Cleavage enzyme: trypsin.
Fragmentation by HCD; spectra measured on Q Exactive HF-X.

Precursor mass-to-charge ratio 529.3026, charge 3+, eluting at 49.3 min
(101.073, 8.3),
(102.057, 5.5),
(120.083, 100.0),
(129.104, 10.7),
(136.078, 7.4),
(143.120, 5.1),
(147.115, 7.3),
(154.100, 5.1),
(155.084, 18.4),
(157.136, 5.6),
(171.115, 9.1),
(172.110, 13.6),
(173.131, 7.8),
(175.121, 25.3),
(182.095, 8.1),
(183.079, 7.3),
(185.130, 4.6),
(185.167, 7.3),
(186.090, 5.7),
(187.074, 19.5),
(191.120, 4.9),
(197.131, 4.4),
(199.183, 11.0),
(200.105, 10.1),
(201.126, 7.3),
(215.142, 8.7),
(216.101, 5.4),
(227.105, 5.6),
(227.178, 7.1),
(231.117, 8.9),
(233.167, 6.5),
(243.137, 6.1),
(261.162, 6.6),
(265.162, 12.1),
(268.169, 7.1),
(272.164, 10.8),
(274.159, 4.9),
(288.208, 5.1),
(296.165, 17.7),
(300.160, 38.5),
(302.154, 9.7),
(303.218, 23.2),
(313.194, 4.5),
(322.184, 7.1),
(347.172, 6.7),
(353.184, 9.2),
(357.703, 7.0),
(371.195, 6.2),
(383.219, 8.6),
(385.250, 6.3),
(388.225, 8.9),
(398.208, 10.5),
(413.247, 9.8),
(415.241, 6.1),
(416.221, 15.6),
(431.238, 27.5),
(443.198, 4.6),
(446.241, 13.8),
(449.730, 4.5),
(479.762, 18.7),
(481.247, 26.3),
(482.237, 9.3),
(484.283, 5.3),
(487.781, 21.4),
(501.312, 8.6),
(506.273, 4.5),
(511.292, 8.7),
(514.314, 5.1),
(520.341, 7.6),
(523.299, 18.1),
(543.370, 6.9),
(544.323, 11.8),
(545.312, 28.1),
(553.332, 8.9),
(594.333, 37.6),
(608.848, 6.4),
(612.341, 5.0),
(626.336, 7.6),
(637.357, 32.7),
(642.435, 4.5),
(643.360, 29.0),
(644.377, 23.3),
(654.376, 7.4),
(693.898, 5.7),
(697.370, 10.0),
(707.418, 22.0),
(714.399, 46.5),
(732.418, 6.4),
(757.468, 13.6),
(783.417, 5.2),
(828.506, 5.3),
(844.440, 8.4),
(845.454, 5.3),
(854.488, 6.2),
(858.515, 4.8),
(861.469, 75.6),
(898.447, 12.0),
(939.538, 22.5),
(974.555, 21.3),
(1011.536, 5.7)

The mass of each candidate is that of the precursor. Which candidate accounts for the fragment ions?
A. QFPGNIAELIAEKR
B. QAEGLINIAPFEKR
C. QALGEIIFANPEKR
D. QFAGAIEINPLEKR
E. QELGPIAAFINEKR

Chosen: C (QALGEIIFANPEKR). The number of matched b and y ions is 3 for A, 8 for B, 17 for C, 3 for D and 3 for E.

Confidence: very high, 99%
Assigned peaks: {"y1": 175.121, "y2": 303.218, "y4(2+)": 265.162, "y5": 643.360, "y5(2+)": 322.184, "y6": 714.399, "y6(2+)": 357.703, "y7": 861.469, "y7(2+)": 431.238, "y8": 974.555, "y8(2+)": 487.781, "y9(2+)": 544.323, "y10(2+)": 608.848, "y11(2+)": 637.357, "y12(2+)": 693.898, "b2": 200.105, "b3": 313.194, "b6": 612.341, "y5-NH3": 626.336, "y6-NH3": 697.370, "y7-NH3": 844.440, "b2-H2O": 182.095, "b2-NH3": 183.079, "b3-NH3": 296.165, "b4-NH3": 353.184, "b5-H2O": 481.247, "b6-H2O": 594.333, "b7-H2O": 707.418, "b8-H2O": 854.488, "a1": 101.073, "a2": 172.110, "prec-H2O(3+)": 523.299, "LG-CO internal": 143.120, "AL-CO internal": 157.136, "LG internal": 171.115, "AL internal": 185.130, "AN internal": 186.090, "GE internal": 187.074, "II-CO internal": 199.183, "EI-CO internal": 215.142, "PE internal": 227.105, "II internal": 227.178, "IF-CO internal": 233.167, "EI internal": 243.137, "IF internal": 261.162, "LGE internal": 300.160, "ALGE internal": 371.195, "LGEI internal": 413.247, "Imm-E": 102.057, "Imm-F": 120.083}